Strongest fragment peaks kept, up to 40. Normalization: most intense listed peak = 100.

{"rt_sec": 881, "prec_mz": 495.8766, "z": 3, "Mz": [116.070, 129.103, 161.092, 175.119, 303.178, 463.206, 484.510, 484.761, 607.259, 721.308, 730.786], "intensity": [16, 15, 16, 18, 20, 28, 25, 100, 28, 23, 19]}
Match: TSK[GG]SSC[Carbamidomethyl]NGSC[Carbamidomethyl]GAR (confidence 90%)
PTMs: a diglycine remnant of ubiquitin on K3, carbamidomethylation on C6 and carbamidomethylation on C10; Intensity explained: 43%; Cleavages seen: 5 of 12; Source protein: Serine/threonine-protein kinase 17B (Stk17b, Q8BG48); Position in protein: 325-337; Observed mass: 1484.608 Da
Peaks accounted for: 463.206 y4+, 607.259 y6+, 721.308 y7+, 303.178 y3+, 175.119 y1+, 161.092 a2+

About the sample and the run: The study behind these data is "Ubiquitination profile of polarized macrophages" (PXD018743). Organism: Mus musculus. Sample details: material: macrophages; treatment: interleukin-4; extract: K-ε-GG ubiquitin remnant peptide enrichment. Enzyme: trypsin. The instrument in this experiment was Q Exactive; ions were fragmented by HCD.